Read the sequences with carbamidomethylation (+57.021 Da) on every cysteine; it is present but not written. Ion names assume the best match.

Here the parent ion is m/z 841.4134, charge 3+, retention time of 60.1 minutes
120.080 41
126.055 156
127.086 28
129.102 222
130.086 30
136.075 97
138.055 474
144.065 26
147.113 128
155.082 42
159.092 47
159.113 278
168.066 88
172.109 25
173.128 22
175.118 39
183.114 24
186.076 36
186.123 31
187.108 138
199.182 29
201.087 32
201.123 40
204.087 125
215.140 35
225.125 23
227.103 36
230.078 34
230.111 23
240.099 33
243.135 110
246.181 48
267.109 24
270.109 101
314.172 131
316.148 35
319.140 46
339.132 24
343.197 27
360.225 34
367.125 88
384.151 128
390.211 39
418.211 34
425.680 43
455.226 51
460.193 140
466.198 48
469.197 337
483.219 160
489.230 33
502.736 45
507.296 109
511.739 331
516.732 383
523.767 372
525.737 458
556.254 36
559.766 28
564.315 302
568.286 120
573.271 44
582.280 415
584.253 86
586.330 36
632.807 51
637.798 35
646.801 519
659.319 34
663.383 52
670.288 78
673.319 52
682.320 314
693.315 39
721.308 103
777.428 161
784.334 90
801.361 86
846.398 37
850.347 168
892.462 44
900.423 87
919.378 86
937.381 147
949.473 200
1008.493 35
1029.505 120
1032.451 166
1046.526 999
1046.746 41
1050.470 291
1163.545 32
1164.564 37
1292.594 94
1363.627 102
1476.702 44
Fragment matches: 147.113 [y1 +K]; 246.181 [y2 +V]; 360.225 [y3 +N]; 507.296 [y4 +F]; 564.315 [y5 +G]; 663.383 [y6 +V]; 777.428 [y7 +N]; 892.462 [y8 +D]; 949.473 [y9 +G]; 1046.526 [y10 +P]; 523.767 [y10 2+]; 187.108 [b2 +SV]; 316.148 [b3 +E]; 584.253 [b5 +MH]; 721.308 [b6 +H]; 850.347 [b7 +E]; 425.680 [b7 2+]; 937.381 [b8 +S]; 469.197 [b8 2+]; 1050.470 [b9 +L]; 525.737 [b9 2+]; 1163.545 [b10 +L]; 582.280 [b10 2+]; 1292.594 [b11 +E]; 646.801 [b11 2+]; 1363.627 [b12 +A]; 682.320 [b12 2+]; 1476.702 [b13 +L]; 129.102 [y1-H2O]; 130.086 [y1-NH3]; 343.197 [y3-NH3]; 1029.505 [y10-NH3]; 919.378 [b8-H2O]; 460.193 [b8-H2O 2+]; 1032.451 [b9-H2O]; 516.732 [b9-H2O 2+]; 573.271 [b10-H2O 2+]; 637.798 [b11-H2O 2+]; 673.319 [b12-H2O 2+]; 159.113 [a2]; 556.254 [a5]; 693.315 [a6]; 127.086 [int. PG-CO]; 155.082 [int. PG]; 173.128 [int. SL-CO]; 183.114 [int. SL-H2O]; 201.087 [int. EA]; 201.123 [int. SL]; 215.140 [int. LE-CO]; 225.125 [int. LE-H2O]; 230.078 [int. DN]; 243.135 [int. LE]; 267.109 [int. HE]; 270.109 [int. PGD]; 314.172 [int. LEA]; 319.140 [int. GFN]; 384.151 [int. PGDN]; 418.211 [int. NVGF]; 483.219 [int. PGDNV]; 120.080 [imm F]
Top candidate: SVEMHHESLLEALPGDNVGFNVK
Match probability: 99%
Molecular formula: C110H172N30O36S; Calculated mass: 2521.2271 Da; Backbone bonds with an ion: 20 of 22; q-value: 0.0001; Neutral mass: 2521.218 Da

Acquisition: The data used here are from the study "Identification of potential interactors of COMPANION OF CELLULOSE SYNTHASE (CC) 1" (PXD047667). The sample analysed here came from Arabidopsis thaliana. Recorded for this sample: material: seedlings; time: 10 days growth; medium: liquid half-strength Murashige and Skoog with 1% sucrose; extract: microsomal fraction, anti-GFP immunoprecipitation. The proteins underwent trypsin digestion. For these measurements the instrument was Q Exactive HF and fragmentation was done by HCD.